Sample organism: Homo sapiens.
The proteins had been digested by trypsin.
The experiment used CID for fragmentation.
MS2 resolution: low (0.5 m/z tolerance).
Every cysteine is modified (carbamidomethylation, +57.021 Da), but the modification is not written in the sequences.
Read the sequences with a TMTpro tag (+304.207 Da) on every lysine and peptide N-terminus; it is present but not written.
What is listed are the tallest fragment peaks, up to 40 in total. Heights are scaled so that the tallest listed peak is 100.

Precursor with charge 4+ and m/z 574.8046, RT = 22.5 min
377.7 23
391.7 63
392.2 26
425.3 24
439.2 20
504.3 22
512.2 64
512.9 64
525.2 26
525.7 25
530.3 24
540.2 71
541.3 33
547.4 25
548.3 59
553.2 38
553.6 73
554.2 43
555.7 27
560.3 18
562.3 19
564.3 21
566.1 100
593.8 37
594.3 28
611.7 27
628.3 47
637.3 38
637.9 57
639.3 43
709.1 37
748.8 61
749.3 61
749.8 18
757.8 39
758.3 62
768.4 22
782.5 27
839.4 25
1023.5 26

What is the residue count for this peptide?
Residues: 19.

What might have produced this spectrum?
  ATAPHPAVHSPSAEVTYTR: 99%

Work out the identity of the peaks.
b14 3+ at 553.6, y4 at 540.2, y9 2+ at 512.2, b5 2+ at 391.7, y14 2+ at 758.3, b3 at 548.3, y5 at 639.3, b10 2+ at 637.3, y13 2+ at 709.1, b9 2+ at 593.8, y4 M+1 at 541.3, y10 2+ at 555.7, b5 at 782.5, b8 2+ at 525.2, y9 at 1023.5, y7 at 839.4, b3-H2O at 530.3, b10 3+ at 425.3, y6 at 768.4, y3 at 439.2